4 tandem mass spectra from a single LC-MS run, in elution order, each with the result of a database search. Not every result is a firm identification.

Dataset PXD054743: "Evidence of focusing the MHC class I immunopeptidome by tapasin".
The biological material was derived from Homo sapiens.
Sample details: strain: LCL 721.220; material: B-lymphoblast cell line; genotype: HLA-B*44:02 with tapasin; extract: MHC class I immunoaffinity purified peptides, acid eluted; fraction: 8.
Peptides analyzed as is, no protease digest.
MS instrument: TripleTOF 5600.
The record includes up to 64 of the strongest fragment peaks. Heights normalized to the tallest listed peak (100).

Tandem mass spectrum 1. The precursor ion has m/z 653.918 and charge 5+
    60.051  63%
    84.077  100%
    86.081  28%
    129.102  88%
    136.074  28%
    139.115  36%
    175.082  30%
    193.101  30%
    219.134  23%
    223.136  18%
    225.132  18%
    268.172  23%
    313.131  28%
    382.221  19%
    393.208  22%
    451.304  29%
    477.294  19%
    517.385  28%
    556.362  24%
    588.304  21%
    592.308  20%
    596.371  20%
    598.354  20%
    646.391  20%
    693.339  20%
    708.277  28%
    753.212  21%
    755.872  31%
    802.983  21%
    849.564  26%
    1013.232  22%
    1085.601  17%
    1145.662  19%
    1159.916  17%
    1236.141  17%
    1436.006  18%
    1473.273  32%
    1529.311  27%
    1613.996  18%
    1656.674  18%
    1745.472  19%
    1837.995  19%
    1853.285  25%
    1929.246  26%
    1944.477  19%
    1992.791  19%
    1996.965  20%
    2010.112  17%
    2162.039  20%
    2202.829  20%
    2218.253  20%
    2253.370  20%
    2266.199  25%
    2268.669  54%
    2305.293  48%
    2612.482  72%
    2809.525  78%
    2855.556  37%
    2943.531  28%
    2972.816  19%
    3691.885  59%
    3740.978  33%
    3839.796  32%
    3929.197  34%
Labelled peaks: none
Putative peptide: unknown
Neutral mass: 3264.554 Da

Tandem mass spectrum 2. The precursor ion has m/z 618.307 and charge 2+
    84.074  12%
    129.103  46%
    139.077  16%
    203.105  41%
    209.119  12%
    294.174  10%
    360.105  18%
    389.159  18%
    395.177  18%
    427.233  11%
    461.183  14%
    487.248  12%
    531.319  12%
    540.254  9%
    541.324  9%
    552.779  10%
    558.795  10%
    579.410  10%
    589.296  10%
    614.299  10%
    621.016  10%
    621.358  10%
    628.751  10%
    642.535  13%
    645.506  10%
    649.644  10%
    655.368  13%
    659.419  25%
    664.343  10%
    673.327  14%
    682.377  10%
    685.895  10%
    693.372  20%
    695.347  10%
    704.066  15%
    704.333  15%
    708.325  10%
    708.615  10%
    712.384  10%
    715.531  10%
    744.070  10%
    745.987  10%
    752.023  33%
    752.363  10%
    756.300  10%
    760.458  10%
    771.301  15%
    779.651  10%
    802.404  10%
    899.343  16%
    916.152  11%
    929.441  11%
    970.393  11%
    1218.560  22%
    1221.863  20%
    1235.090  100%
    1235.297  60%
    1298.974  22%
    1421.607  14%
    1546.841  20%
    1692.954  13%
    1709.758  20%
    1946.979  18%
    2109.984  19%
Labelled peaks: none
Putative peptide: no peptide assigned
Neutral mass: 1234.599 Da

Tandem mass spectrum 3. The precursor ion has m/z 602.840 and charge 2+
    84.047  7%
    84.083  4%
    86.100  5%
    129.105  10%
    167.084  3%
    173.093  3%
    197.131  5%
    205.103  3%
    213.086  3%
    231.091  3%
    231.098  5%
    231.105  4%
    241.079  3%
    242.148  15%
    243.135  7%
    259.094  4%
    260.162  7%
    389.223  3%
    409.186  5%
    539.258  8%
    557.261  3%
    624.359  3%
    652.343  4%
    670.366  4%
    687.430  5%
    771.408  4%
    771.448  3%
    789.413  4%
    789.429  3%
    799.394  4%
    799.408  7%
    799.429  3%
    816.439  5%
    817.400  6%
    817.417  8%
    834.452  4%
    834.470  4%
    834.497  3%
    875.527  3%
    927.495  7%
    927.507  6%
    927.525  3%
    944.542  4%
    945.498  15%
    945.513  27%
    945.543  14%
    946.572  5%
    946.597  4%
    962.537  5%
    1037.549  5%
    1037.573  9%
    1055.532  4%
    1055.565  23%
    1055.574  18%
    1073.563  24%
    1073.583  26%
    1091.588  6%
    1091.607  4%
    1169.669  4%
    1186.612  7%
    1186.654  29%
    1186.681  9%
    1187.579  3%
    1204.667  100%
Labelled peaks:
mz,ion
1204.667,precursor
945.513,b8
1073.583,b9
1055.565,b9-H2O
242.148,y2-H2O
817.417,b7
539.258,b5-H2O
243.135,y2-NH3
799.408,b7-H2O
260.162,y2
927.507,b8-H2O
946.572,y8
231.098,a2
652.343,b6-H2O
259.094,b2
241.079,b2-H2O
789.429,a7
557.261,b5
Putative peptide: EEAARLFKQI - fairly high
Chemical formula: C54H89N15O16
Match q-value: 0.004
Protein match: Tribbles homolog 1 (TRIB1, Q96RU8)
Neutral mass: 1203.665 Da

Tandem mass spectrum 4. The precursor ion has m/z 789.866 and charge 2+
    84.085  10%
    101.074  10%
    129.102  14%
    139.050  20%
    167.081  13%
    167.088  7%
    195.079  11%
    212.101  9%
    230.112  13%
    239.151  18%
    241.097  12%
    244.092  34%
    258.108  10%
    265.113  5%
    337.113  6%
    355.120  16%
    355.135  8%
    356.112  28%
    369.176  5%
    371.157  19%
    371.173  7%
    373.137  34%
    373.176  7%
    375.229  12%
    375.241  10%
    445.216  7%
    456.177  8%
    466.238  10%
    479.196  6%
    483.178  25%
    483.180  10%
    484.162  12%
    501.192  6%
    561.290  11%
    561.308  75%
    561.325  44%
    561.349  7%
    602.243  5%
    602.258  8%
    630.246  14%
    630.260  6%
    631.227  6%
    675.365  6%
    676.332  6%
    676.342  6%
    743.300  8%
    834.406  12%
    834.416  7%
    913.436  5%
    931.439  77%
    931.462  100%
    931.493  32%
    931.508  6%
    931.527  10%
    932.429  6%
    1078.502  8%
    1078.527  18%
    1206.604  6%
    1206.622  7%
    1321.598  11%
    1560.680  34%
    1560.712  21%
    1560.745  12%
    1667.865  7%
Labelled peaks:
mz,ion
931.462,y8
561.308,y4
373.137,b3
356.112,b3-NH3
371.157,internal-PSAD
1078.527,y9
355.120,b3-H2O
630.246,b5-H2O
230.112,a2
484.162,b4-NH3
834.406,y7
1321.598,y11
483.180,b4-H2O
258.108,b2
466.238,y8++
445.216,y3-NH3
631.227,b5-NH3
501.192,b4
1206.604,y10
676.342,y5
913.436,y8-H2O
Putative peptide: QEDQFPSADVRTW - high
Chemical formula: C69H99N19O24
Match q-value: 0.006
Protein match: MHC class II transactivator (CIITA, P33076)
Neutral mass: 1577.717 Da